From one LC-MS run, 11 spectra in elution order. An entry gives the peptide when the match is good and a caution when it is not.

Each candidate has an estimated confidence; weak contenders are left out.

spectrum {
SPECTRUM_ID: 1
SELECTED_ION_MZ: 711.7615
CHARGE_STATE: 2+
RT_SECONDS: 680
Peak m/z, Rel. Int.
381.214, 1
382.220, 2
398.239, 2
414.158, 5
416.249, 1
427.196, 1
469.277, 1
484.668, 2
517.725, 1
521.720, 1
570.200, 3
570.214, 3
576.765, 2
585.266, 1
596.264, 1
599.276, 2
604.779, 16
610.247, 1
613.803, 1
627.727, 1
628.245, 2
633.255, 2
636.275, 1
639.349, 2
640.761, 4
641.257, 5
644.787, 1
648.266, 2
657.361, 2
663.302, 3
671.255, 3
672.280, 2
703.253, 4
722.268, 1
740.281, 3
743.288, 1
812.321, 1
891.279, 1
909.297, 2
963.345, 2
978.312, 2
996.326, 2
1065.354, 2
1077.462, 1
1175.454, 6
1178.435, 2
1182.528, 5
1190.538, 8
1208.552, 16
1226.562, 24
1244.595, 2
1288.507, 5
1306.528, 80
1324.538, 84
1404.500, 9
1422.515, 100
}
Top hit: SC[Carbamidomethyl]GHQTS[Phospho]ASS[Phospho]LK - fair, 75% or SC[Carbamidomethyl]GHQT[Phospho]SASS[Phospho]LK - speculative, 10%
The doubt is over which residue is modified.
Assigned peaks, taking the likeliest candidate:
416.249	y4-H3PO4
427.196	y3
570.214	b5
585.266	y5
671.255	b6
703.253	precursor-NH3²⁺
740.281	b7-H3PO4
891.279	b8-H2O
909.297	b8
978.312	b9-H2O
996.326	b9
1065.354	b10-H3PO4
1175.454	y10
1178.435	b11-H3PO4
1422.515	precursor

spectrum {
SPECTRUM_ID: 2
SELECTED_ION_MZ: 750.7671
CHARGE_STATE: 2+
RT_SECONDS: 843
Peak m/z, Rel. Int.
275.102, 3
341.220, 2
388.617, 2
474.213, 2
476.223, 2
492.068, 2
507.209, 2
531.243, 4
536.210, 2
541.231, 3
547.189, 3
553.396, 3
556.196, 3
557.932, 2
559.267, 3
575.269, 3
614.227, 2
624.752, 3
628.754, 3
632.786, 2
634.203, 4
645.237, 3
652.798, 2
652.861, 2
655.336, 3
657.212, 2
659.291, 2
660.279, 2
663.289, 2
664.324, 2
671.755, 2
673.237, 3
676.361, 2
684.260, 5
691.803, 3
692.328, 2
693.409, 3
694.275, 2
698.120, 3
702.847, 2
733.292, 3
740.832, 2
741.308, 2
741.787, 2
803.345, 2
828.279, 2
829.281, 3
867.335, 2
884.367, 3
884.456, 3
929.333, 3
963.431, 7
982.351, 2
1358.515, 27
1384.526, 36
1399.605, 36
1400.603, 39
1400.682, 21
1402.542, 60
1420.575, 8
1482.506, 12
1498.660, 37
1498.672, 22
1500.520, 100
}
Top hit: [Gln->pyro-Glu]-QYDEDGHTS[Phospho]EEK - good, 85%
Assigned peaks:
275.102	b2
474.213	y4-H3PO4
507.209	y9-H3PO4²⁺
547.189	y9-H2O²⁺
556.196	y9²⁺
575.269	y5-H3PO4
634.203	b5
673.237	y5
828.279	b7
867.335	y7
884.367	y8-H3PO4
929.333	b8
982.351	y8
1500.520	precursor

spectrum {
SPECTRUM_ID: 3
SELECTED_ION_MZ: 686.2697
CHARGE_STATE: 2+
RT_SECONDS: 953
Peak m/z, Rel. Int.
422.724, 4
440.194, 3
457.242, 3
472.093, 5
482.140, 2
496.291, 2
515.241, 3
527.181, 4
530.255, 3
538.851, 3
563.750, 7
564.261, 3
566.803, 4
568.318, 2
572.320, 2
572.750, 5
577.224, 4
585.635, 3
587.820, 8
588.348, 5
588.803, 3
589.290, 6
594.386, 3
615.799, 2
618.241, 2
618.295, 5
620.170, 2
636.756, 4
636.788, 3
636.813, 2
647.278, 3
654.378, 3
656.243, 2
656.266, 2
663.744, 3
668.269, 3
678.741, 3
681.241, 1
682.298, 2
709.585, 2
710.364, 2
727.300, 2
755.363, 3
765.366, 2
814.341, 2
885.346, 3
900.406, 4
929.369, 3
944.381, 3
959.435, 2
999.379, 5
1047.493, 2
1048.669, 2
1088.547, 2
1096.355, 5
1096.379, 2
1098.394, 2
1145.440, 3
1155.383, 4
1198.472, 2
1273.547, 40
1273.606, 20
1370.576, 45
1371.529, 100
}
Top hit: FKS[Phospho]DSGS[Phospho]LGDAK - fair, 80% or FKS[Phospho]DS[Phospho]GSLGDAK - speculative, 5%
The doubt is over which residue is modified.
Assigned peaks, taking the likeliest candidate:
563.750	y11-H3PO4²⁺
727.300	y7
814.341	y8
929.369	y9
1096.355	y10
1371.529	precursor

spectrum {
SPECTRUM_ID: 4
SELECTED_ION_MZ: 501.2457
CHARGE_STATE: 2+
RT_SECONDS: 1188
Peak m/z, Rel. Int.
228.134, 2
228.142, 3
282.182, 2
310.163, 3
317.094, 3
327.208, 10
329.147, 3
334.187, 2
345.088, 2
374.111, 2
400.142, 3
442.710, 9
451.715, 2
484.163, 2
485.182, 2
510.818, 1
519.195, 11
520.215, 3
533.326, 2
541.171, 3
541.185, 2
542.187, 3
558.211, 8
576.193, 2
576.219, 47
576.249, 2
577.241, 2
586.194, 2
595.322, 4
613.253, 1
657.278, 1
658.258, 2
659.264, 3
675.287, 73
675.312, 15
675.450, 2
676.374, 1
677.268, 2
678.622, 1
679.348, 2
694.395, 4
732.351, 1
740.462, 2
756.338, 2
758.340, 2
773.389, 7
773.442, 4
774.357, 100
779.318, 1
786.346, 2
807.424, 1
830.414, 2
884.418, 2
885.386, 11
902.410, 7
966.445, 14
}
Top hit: VQVVGTY[Phospho]R - firm, 99%
Assigned peaks:
228.134	b2
327.208	b3
329.147	y5-H2O²⁺
345.088	int(TY[Phospho])
400.142	y2-H2O
442.710	y7-H2O²⁺
451.715	y7²⁺
519.195	y3
558.211	y4-H2O
576.219	y4
657.278	y5-H2O
658.258	y5-NH3
675.287	y5
756.338	y6-H2O
774.357	y6
884.418	y7-H2O
885.386	y7-NH3
902.410	y7

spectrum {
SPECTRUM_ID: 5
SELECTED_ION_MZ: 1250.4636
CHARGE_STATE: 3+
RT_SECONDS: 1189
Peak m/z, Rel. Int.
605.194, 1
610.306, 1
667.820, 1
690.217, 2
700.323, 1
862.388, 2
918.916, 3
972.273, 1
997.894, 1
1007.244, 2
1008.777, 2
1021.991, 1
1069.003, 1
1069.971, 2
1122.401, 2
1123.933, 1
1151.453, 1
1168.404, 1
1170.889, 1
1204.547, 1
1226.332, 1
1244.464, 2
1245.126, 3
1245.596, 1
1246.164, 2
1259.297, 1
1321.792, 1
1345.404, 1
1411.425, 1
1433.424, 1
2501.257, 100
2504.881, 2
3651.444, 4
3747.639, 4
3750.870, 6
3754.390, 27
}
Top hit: NSC[Carbamidomethyl]QDS[Phospho]EADEETS[Phospho]PGFDEQEDGSSSQTANKPSR - tentative, 40% or NS[Phospho]C[Carbamidomethyl]QDSEADEETS[Phospho]PGFDEQEDGSSSQTANKPSR - speculative, 5%
The doubt is over which residue is modified.
Assigned peaks, taking the likeliest candidate:
605.194	b5
610.306	y12²⁺
667.820	y13²⁺
972.273	b8
1244.464	precursor-H2O³⁺
1345.404	b11

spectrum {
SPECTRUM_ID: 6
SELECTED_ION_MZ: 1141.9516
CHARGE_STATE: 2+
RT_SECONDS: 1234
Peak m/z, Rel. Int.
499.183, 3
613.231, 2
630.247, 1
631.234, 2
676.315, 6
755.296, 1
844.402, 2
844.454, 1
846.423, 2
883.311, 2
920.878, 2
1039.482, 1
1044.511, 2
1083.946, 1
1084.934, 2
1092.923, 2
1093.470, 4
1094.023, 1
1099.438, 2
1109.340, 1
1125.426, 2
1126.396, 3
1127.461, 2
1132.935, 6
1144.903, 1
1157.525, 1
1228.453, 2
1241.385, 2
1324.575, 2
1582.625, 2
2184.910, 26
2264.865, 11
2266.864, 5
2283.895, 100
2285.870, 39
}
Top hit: QEEGADAS[Phospho]EEDPTPAGEEDVK - good, 90%
Assigned peaks:
630.247	b6
676.315	y6
844.402	y8
1109.340	b10-NH3
1132.935	precursor-H2O²⁺
1157.525	y11
1241.385	b11
1582.625	y14

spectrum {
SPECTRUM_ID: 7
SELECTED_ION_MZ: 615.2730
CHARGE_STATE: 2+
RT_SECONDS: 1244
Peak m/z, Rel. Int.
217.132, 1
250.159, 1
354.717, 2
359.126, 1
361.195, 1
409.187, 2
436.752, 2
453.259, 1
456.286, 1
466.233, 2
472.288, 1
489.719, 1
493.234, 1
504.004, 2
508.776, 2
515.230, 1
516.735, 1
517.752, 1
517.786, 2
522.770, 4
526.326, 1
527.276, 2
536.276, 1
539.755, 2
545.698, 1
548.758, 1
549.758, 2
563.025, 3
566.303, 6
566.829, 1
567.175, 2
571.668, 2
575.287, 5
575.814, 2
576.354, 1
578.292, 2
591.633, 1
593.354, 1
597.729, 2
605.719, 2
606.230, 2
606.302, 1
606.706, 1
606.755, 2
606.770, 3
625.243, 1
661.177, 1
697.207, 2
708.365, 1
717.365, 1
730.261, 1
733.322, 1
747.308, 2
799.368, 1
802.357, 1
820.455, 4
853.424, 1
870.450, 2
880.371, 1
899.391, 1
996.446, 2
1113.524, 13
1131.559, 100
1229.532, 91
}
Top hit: DENYRS[Phospho]LPR - fair, 65% or DENY[Phospho]RSLPR - speculative, 25%
The doubt is over which residue is modified.
Assigned peaks, taking the likeliest candidate:
359.126	b3
493.234	y7²⁺
508.776	y8-H3PO4²⁺
548.758	y8-H2O²⁺
606.755	precursor-NH3²⁺
708.365	y5
747.308	b6-H3PO4
853.424	y6-H2O
1229.532	precursor

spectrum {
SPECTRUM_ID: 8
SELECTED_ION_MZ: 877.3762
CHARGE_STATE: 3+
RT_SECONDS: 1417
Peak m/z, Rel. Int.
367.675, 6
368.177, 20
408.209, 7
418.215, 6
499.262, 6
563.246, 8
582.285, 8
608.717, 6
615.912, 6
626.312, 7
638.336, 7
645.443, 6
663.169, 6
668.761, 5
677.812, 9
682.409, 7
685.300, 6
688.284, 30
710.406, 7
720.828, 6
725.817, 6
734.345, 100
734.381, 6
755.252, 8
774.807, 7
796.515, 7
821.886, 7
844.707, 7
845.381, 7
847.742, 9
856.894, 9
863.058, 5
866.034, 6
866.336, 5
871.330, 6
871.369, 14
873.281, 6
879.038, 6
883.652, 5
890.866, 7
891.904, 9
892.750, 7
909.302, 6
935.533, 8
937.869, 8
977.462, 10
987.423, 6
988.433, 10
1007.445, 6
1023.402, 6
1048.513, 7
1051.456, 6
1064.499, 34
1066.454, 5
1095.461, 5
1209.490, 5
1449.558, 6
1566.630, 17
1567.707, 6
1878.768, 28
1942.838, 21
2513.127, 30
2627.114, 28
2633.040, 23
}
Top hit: SPSEESAPTTS[Phospho]PESVSGSVPSSGSSGR - fair, 75% or SPSEESAPTTSPES[Phospho]VSGSVPSSGSSGR - speculative, 10%
The doubt is over which residue is modified.
Assigned peaks, taking the likeliest candidate:
367.675	y8²⁺
408.209	y9-H2O²⁺
582.285	y13²⁺
688.284	b7
734.345	y8
844.707	precursor-H3PO4³⁺
871.369	precursor-H2O³⁺
977.462	y11
987.423	b10
1007.445	y21²⁺
1064.499	y12
1449.558	b14-H2O
1566.630	b15
1878.768	b19-H2O
1942.838	y20

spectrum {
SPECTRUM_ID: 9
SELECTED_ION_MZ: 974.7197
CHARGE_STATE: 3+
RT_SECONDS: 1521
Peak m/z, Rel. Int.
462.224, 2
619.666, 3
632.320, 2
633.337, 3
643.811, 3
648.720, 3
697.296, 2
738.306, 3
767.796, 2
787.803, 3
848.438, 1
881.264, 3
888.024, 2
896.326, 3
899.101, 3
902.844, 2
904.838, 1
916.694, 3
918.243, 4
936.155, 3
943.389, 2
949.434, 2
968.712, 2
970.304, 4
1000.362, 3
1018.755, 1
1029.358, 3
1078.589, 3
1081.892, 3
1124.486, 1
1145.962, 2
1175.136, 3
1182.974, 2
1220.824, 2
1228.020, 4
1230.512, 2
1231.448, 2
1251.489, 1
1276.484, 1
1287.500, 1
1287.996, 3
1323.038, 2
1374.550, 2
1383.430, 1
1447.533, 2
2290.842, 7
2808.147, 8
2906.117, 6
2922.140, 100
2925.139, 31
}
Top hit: SSSSLGS[Phospho]GSSRDSISSDS[Phospho]ETSEPLSC[Carbamidomethyl]R - speculative, 15% or SSSSLGS[Phospho]GSSRDSISS[Phospho]DSETSEPLSC[Carbamidomethyl]R - speculative, 10% or SSSSLGSGS[Phospho]SRDSISSDS[Phospho]ETSEPLSC[Carbamidomethyl]R - speculative, 10% or SSSSLGSGSS[Phospho]RDSISSDS[Phospho]ETSEPLSC[Carbamidomethyl]R - speculative, 5%
The doubt is over which residue is modified.
Assigned peaks, taking the likeliest candidate:
462.224	b5
632.320	y5
738.306	b15²⁺
767.796	y13²⁺
916.694	y25³⁺
949.434	y8
968.712	precursor-H2O³⁺
1029.358	b20-NH3²⁺
1287.500	y23²⁺
1287.996	y23²⁺ isotope
1374.550	y25²⁺
1447.533	y12
2290.842	b22
2922.140	precursor

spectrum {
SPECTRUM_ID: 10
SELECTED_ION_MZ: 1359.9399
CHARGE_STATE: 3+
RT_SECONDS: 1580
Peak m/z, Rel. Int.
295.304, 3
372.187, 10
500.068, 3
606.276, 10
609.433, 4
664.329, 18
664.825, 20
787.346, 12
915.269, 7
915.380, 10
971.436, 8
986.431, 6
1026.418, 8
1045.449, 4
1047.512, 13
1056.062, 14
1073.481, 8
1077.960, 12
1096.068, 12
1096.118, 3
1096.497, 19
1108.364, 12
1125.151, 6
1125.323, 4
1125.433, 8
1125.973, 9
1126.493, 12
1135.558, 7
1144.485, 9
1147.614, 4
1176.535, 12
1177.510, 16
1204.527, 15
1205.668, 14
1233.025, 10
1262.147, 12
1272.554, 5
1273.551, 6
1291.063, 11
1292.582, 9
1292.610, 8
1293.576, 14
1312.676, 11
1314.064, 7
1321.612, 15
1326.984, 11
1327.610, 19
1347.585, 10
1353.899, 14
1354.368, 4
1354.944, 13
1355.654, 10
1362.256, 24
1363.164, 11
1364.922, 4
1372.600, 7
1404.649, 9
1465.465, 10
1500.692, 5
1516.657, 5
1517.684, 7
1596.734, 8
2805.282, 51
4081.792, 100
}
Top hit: NVQQDNSEAGTQPQVQTDAQQTSQS[Phospho]PPSPELTSEENK - tentative, 60% or NVQQDNSEAGTQPQVQTDAQQTSQSPPS[Phospho]PELTSEENK - speculative, 10% or NVQQDNSEAGTQPQVQTDAQQTS[Phospho]QSPPSPELTSEENK - speculative, 5% or NVQQDNSEAGTQPQVQTDAQQTSQSPPSPELT[Phospho]SEENK - speculative, 5%
The doubt is over which residue is modified.
Assigned peaks, taking the likeliest candidate:
372.187	y3-H2O
606.276	y5
664.329	y12²⁺
664.825	y12²⁺ isotope
915.380	b8
986.431	b9
1026.418	b10-NH3
1126.493	b11-H2O
1144.485	b11
1177.510	y21²⁺
1233.025	y22-NH3²⁺
1272.554	b12
1273.551	b12 isotope
1291.063	y23²⁺
1596.734	b15

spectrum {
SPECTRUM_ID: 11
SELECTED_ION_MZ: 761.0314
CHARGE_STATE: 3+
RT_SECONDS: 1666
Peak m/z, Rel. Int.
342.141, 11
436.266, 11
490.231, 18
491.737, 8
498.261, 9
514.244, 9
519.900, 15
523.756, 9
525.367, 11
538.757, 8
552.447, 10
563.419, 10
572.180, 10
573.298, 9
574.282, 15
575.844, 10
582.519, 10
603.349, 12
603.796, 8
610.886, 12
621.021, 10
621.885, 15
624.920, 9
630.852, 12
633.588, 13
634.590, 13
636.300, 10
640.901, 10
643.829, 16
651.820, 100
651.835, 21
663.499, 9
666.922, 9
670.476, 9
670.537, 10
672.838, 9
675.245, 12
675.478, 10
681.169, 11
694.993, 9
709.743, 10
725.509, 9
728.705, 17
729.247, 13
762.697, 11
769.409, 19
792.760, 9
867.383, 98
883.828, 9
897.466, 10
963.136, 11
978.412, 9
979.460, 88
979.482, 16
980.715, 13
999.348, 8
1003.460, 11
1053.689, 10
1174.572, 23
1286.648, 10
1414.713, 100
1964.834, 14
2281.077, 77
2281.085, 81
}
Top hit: LQQQHSEQPPLQPS[Phospho]PVMTR - good, 85% or LQQQHSEQPPLQPSPVMT[Phospho]R - speculative, 5%
The doubt is over which residue is modified.
Assigned peaks, taking the likeliest candidate:
490.231	b8²⁺
498.261	b4
538.757	b9²⁺
643.829	b11²⁺
651.820	y11²⁺
769.409	y7-H3PO4
867.383	y7
897.466	y8-H3PO4
978.412	y8-NH3
979.460	b8
1003.460	b17²⁺
1286.648	b11
1414.713	b12
2281.077	precursor

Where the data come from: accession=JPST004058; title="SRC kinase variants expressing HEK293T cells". Sample organism: Homo sapiens. The digestion used trypsin.